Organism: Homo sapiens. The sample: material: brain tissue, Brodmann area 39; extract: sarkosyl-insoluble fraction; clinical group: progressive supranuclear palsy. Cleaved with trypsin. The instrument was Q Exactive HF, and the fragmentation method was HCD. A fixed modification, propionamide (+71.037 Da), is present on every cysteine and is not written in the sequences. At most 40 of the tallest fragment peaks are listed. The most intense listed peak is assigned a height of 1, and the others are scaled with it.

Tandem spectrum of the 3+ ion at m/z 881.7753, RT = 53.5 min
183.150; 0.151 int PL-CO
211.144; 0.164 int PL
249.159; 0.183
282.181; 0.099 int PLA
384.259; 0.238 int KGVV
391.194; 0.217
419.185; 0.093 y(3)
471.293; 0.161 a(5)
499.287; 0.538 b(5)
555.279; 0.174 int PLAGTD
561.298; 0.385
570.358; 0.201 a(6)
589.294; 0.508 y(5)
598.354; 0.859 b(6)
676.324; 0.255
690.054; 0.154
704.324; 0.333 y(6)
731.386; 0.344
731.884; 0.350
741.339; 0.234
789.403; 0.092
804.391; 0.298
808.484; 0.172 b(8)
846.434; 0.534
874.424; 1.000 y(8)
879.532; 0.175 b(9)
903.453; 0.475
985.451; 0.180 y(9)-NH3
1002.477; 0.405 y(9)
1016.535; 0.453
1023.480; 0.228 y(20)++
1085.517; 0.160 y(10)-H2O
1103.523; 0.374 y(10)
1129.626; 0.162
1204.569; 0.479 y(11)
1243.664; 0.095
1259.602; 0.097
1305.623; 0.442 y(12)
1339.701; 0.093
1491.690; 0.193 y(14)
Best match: VDKGVVPLAGTDGETTTQGLDGLS[+27.9949]ER
Confidence: about even, 45%
Neutral mass: 2642.304 Da